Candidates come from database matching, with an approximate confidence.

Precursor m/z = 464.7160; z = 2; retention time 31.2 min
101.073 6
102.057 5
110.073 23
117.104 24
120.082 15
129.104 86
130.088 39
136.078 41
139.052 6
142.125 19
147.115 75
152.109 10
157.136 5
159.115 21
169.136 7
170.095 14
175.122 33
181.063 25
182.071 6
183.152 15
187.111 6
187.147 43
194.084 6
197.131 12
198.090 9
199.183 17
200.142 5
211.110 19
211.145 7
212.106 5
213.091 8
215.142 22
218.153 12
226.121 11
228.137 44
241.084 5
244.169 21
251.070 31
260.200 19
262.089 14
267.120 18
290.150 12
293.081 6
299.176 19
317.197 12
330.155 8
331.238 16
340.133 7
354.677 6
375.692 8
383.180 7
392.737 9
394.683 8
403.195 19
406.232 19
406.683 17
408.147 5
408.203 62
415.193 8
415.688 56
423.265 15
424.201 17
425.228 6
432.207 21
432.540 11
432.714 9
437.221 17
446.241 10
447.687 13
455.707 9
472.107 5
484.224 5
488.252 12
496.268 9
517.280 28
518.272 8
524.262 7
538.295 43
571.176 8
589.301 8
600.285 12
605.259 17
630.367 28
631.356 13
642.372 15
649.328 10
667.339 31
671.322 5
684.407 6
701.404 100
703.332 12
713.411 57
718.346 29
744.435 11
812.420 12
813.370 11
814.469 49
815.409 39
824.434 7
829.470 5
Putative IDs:
- NM[Oxidation]EDYLK	very high
Mods: oxidation on M2
Calculated mass: 927.4008 Da
Precursor mass error: +17.9 ppm
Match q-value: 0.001
Cleavage: one end was not made by the enzyme
Order not fixed by the main ion series: N1-M2
Peak annotations: {"147.115": "y1 +K", "260.200": "y2 +L", "423.265": "y3 +Y", "538.295": "y4 +D", "667.339": "y5 +E", "262.089": "b2 +NM[Oxidation]", "129.104": "y1-H2O", "130.088": "y1-NH3", "649.328": "y5-H2O", "198.090": "b2-CH4SO", "432.714": "parent-CH4SO++", "455.707": "parent-H2O++", "102.057": "imm. E", "136.078": "imm. Y"}

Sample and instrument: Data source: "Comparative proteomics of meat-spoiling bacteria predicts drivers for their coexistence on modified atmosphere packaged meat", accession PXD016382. The proteins underwent trypsin digestion. MS2 spectra: HCD, acquired on Q Exactive HF-X.